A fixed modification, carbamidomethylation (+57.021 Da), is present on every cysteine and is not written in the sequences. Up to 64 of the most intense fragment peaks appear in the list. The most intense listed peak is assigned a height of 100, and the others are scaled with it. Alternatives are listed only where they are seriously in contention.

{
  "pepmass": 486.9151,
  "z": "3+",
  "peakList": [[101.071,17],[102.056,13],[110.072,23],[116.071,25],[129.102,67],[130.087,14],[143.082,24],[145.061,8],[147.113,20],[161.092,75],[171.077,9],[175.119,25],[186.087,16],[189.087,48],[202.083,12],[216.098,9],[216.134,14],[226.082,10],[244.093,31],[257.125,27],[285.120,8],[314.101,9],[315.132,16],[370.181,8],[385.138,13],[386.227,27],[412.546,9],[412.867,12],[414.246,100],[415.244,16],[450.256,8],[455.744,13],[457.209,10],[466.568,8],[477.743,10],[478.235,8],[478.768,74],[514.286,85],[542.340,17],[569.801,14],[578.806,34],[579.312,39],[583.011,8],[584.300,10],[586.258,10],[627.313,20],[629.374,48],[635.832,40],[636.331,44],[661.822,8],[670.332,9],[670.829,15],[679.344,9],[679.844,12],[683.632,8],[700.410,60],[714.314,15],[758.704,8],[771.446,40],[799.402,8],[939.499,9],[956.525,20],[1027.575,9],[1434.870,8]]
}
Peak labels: 175.119 y1 +R; 414.246 y4 +PAA; 542.340 y5 +K; 629.374 y6 +S; 700.410 y7 +A; 771.446 y8 +A; 386.227 y8^2+; 450.256 y9^2+ +Q; 956.525 y10 +G; 478.768 y10^2+; 514.286 y11^2+ +A; 578.806 y12^2+ +E; 635.832 y13^2+ +N; 679.344 y14^2+ +S; 189.087 b2 +TS; 939.499 y10-17; 569.801 y12-18^2+; 627.313 y13-17^2+; 670.829 y14-17^2+; 171.077 b2-18; 285.120 b3-18; 161.092 a2; 143.082 int. AA; 186.087 int. GQ; 202.083 int. SN; 216.098 int. NE-28; 216.134 int. SK; 226.082 int. NE-18; 244.093 int. NE; 257.125 int. AGQ; 315.132 int. NEA; 101.071 immonium Q; 102.056 immonium E; 579.312 y12^2+ 13C; 636.331 y13^2+ 13C; 679.844 y14^2+ 13C
Possible peptides:
  TSNEAGQAASKPAAR | 0.99
Modified residues: none
Formula: C58H99N21O23
Theoretical neutral mass: 1457.7223 Da
Share of listed intensity explained: 74%
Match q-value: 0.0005
Protein: GTP cyclohydrolase 1 (folE, Q2T9A4)
Location: 38-52
Protein's organism: Burkholderia thailandensis
Observed mass: 1457.723 Da
Order not shown by the fragments: P12-A14

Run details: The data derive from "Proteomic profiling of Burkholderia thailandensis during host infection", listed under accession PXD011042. The study covers Homo sapiens and Burkholderia thailandensis. Sample conditions: extract: total lysate (input); fraction: gel band 9. Digestion of the proteins employed trypsin. Data acquired on Q Exactive.